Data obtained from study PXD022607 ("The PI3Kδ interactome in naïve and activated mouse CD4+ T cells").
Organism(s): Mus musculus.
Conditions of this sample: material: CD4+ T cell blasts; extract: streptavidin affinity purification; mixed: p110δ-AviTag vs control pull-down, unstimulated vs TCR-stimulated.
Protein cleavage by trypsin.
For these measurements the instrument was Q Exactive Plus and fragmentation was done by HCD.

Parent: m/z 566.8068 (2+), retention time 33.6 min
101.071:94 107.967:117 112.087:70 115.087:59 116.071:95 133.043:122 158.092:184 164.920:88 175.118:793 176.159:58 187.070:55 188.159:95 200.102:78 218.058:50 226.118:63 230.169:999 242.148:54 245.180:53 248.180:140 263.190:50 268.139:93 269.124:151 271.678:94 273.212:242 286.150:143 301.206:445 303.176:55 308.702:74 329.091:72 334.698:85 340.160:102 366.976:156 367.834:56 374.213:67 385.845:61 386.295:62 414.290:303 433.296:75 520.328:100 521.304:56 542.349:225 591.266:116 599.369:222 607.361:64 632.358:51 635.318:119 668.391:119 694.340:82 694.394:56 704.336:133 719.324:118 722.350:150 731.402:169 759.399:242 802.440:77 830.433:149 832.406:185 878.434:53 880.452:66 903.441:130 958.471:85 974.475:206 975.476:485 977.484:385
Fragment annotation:
* 175.118 = y1
* 303.176 = y2
* 374.213 = y3
* 591.266 = y5
* 719.324 = y6
* 832.406 = y7
* 301.206 = b1
* 414.290 = b2
* 542.349 = b3
* 599.369 = b4
* 759.399 = b5
* 830.433 = b6
* 158.092 = y1-NH3
* 286.150 = y2-NH3
* 273.212 = a1
* 386.295 = a2
* 731.402 = a5
* 802.440 = a6
* 101.071 = imm Q
* 112.087 = imm R-NH3
* 133.043 = imm C(cam)
* 230.169 = cleaved tag
Best match: [TMT6plex]-ALQGC[Carbamidomethyl]AQR (confident)
Formula: C43[13C]4H82N15[15N]O14S
Share of listed intensity explained: 54%
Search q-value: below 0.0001
Protein: E3 ubiquitin-protein ligase MIB2 (Mib2, Q8R516)
Species: Mus musculus
Precursor neutral mass: 1131.599 Da
Residues whose order the peaks leave open: none